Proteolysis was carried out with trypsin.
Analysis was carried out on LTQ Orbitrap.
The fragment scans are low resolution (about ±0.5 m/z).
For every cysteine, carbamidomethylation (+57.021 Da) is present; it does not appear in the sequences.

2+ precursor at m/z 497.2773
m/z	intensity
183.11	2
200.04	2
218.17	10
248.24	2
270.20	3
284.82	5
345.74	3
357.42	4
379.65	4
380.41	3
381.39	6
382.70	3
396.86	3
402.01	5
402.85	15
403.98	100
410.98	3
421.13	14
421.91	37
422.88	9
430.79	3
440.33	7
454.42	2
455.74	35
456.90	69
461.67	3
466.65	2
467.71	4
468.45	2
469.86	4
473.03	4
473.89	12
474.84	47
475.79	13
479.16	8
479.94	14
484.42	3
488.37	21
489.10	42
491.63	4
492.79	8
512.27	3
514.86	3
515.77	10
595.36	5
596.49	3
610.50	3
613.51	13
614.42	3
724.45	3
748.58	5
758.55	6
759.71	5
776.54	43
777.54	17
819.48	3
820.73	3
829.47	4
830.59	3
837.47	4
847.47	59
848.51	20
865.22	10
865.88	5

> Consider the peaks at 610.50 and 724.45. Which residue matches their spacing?
Difference 113.95, in line with asparagine (N) (residue mass 114.04).

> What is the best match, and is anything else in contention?
- RINQTYAK	0.99

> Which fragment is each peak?
218.17 → y2 +AK
381.39 → y3 +Y
610.50 → y5 +QT
724.45 → y6 +N
837.47 → y7 +I
270.20 → b2 +RI
512.27 → b4 +NQ
613.51 → b5 +T
776.54 → b6 +Y
847.47 → b7 +A
595.36 → b5-H2O
758.55 → b6-H2O
829.47 → b7-H2O
488.37 → parent-H2O++
614.42 → b5 M+1
777.54 → b6 M+1
848.51 → b7 M+1

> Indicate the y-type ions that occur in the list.
y2, y3, y5, y6 and y7.

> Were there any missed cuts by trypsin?
After R1; 1 in total.

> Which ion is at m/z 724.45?
Ion: y6. m/z: 724.45. Corresponds to the last 6 residues (NQTYAK), charge 1+.